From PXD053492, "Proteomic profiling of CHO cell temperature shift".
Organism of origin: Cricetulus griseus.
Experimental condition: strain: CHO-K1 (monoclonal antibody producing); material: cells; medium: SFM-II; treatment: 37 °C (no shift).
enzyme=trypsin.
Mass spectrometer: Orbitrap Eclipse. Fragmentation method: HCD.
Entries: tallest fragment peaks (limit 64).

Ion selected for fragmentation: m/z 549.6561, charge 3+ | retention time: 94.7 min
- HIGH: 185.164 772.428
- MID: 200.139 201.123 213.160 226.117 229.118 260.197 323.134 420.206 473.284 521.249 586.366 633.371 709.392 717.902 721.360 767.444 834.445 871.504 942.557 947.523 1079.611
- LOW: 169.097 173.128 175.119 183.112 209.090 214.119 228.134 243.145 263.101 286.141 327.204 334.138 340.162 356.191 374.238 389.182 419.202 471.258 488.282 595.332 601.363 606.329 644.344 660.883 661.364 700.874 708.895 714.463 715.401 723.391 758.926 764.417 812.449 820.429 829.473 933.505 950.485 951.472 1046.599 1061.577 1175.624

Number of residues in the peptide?
Length: 14 residues.

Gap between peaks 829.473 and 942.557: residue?
gap=113.084; residue=leucine or isoleucine (L/I); residue mass=113.084

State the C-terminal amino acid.
L/I, that is, leucine or isoleucine.

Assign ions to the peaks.
260.197 y2, 374.238 y3, 488.282 y4, 601.363 y5, 829.473 y7, 942.557 y8, 1079.611 y9, 660.883 y11 2+, 717.902 y12 2+, 767.444 y13 2+, 213.160 b2, 327.204 b3, 933.505 b8, 1046.599 b9, 471.258 y4-NH3, 812.449 y7-NH3, 595.332 y10-H2O 2+, 708.895 y12-H2O 2+, 709.392 y12-NH3 2+, 758.926 y13-NH3 2+, 185.164 a2, 200.139 internal NL-CO, 201.123 internal LD-CO, 214.119 internal VN, 228.134 internal NL, 229.118 internal LD, 243.145 internal NK, 356.191 internal NLQ

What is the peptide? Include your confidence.
LVNLQHLDLLNNKL - 99%